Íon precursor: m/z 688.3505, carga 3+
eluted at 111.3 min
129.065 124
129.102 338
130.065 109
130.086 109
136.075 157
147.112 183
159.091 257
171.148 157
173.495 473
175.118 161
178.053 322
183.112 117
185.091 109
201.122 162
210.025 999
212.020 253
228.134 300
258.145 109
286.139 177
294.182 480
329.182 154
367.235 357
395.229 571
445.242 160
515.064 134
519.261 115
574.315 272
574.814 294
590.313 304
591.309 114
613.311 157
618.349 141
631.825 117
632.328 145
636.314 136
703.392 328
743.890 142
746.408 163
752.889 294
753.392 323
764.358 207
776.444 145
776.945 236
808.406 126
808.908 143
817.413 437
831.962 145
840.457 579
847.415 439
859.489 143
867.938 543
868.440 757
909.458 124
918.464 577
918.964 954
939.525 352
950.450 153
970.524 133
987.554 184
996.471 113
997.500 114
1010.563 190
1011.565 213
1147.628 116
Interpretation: AGVTTEEIDHAVHLAC(cam)IAR - near certain
Chemical formula: C87H143N27O29S
Calculated monoisotopic mass: 2062.0266 Da
Mass error: +1.5 ppm
Explained intensity: 50%
Cleavages seen: 15 of 18
Source protein: Methionine aminopeptidase 1 (Metap1, Q8BP48)
Ions assigned: 129.065 is b2, 175.118 is y1, 228.134 is b3, 258.145 is GVT internal, 329.182 is b4, 519.261 is y4, 574.315 is y10 2+, 574.814 is y10 2+ M+1, 590.313 is y5, 631.825 is y11 2+, 632.328 is y11 2+ M+1, 703.392 is y6, 743.890 is y13-H2O 2+, 752.889 is y13 2+, 753.392 is y13 2+ M+1, 808.406 is y14-H2O 2+, 808.908 is y14-NH3 2+, 817.413 is y14 2+, 840.457 is y7, 867.938 is y15 2+, 868.440 is y15 2+ M+1, 909.458 is b17 2+, 918.464 is y16 2+, 918.964 is y16 2+ M+1, 939.525 is y8, 1010.563 is y9, 1011.565 is y9 M+1, 1147.628 is y10

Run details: Taxonomy: Mus musculus. The protein sample was treated with trypsin for digestion. The mass spectrometer used was Orbitrap Fusion Lumos, with HCD as the fragmentation method.